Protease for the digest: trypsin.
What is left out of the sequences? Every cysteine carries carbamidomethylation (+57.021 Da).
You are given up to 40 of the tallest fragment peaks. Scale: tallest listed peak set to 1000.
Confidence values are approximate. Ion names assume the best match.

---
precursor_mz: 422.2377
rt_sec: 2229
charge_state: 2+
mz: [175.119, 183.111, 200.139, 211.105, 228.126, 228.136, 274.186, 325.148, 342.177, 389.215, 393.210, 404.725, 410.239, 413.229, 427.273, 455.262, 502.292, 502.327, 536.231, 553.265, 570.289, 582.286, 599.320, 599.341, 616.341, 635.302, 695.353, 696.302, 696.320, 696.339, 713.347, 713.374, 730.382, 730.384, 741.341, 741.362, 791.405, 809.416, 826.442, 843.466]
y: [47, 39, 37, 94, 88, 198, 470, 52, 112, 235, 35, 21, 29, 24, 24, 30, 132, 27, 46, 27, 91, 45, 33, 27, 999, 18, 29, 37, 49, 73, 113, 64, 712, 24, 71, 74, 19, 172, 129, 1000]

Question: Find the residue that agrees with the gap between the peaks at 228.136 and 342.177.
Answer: The observed gap, 114.041, agrees with the residue mass of asparagine (N), 114.043.

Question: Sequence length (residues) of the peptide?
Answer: Residue count: 7.

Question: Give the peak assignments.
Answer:
y1: 175.119
a2: 200.139
b2-NH3: 211.105
b2: 228.136
y2: 274.186
b3-NH3: 325.148
b3: 342.177
y3: 389.215
precursor-H2O++: 413.229
b4: 455.262
y4: 502.292
b5-NH3: 553.265
b5: 570.289
y5-NH3: 599.320
y5: 616.341
y6: 730.384
precursor: 843.466

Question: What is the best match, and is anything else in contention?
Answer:
- LNNLDVR (very high)

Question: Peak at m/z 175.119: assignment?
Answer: m/z 175.119, ion y1, the last residue (R), charge 1+.

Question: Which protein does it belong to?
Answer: Lysine-specific demethylase 4A (D915_009624, A0A4E0RWN5), residues 313 to 319 (other genes whose proteins hold it: 1).

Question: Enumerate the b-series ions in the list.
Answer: b2, b3, b4 and b5.